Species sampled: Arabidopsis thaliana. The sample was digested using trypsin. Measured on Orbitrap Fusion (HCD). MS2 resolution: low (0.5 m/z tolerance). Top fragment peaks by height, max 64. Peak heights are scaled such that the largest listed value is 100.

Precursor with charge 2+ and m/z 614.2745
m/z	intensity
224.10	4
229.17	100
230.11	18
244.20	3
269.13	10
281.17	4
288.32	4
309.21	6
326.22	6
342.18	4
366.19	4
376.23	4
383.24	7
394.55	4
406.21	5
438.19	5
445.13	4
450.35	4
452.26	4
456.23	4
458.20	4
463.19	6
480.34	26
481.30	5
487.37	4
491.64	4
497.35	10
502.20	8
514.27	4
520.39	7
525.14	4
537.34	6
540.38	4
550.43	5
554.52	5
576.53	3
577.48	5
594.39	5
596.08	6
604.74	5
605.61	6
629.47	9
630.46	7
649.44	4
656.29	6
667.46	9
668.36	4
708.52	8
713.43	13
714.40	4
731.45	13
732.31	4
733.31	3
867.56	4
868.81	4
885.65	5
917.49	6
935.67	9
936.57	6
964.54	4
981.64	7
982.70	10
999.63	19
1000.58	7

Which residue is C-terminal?
That is leucine or isoleucine (L/I).

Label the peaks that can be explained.
229.17 is y2; 497.35 is y5; 554.52 is y6; 708.52 is y8; 406.21 is b5; 463.19 is b6; 520.39 is b7; 731.45 is b10; 999.63 is b13; 480.34 is y5-NH3; 594.39 is y7-NH3; 656.29 is b9-H2O; 713.43 is b10-H2O; 867.56 is b12-H2O; 981.64 is b13-H2O; 982.70 is b13-NH3; 481.30 is y5-NH3 13C; 714.40 is b10-H2O 13C; 732.31 is b10 13C; 1000.58 is b13 13C

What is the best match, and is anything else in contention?
- SGGGM(+15.99)GGPGGPGNPL (99%)

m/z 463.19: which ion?
m/z: 463.19 | Ion: b6 | Description: the first 6 residues (SGGGMG), charge 1+